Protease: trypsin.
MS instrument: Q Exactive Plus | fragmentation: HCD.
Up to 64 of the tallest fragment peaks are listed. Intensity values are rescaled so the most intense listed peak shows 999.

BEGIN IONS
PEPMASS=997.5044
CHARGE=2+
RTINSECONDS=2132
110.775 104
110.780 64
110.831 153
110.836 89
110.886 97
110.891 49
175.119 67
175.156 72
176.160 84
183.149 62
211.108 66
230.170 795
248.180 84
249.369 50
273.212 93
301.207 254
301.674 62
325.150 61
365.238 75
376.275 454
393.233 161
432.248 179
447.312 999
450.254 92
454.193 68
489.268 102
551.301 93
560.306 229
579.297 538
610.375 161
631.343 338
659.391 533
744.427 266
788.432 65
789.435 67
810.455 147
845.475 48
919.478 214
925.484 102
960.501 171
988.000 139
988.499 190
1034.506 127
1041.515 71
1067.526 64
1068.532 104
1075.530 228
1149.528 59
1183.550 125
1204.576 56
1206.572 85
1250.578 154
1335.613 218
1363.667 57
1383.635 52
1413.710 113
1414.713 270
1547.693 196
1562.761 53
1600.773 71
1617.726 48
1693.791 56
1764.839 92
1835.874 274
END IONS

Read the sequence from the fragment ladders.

In neutral form, the 2+ precursor at m/z 997.5044 has a mass of 1992.994 Da.

In the y series, reading runs from the C-terminus and begins at water plus a proton (19.018):
y1 376.275: +357.257 = K(+229.16)
y2 447.312: +71.037 = A
y4 659.391: +212.079 = a mass that would fit D + P
y5 788.432: +129.041 = E
y6 919.478: +131.046 = M
y7 1034.506: +115.028 = D
y8 1149.528: +115.022 = D
y9 1250.578: +101.050 = T
y10 1363.667: +113.089 = L/I
y 1562.761: +199.094 = a mass that would fit A + Q
y 1693.791: +131.030 = M
From the final y ion to the whole peptide (MH+): 300.21 = A with the terminal +229.16

From the N-terminus, the b series, with one proton (1.007) as its origin:
b1 301.207: +300.200 = A with the terminal +229.16
b2 432.248: +131.041 = M
b3 489.268: +57.020 = G
b4 560.306: +71.038 = A
b5 631.343: +71.037 = A
b6 744.427: +113.084 = L/I
b7 845.475: +101.048 = T
b8 960.501: +115.026 = D
b9 1075.530: +115.029 = D
b10 1206.572: +131.042 = M
b11 1335.613: +129.041 = E
b13 1547.693: +212.080 = a mass that would fit D + P
The gap from the last b ion to the whole peptide (MH+, less water) is 428.30, which corresponds to a mass that would fit A + K(+229.16)

The steps fix (+229.16)-AMGAALTDDME{212.080}AK(+229.16), where a mass stands for residues that they leave open. Each L may be isoleucine.

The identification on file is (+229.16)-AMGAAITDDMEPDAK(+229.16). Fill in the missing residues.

212.080: PD, 212.080 by calculation
Peptide mass: 1992.990 Da (calculated).

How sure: high, 99%
Identified fragments: [(230.17, "cleaved tag"), (273.21, "a1"), (301.21, "b1"), (376.28, "y1"), (432.25, "b2"), (447.31, "y2"), (489.27, "b3"), (560.31, "b4"), (631.34, "b5"), (659.39, "y4"), (744.43, "b6"), (788.43, "y5"), (789.44, "y5 M+1"), (845.48, "b7"), (919.48, "y6"), (960.50, "b8"), (988.50, "precursor-H2O++"), (1034.51, "y7"), (1075.53, "b9"), (1149.53, "y8"), (1206.57, "b10"), (1250.58, "y9"), (1335.61, "b11"), (1363.67, "y10"), (1547.69, "b13"), (1562.76, "y13"), (1693.79, "y14")]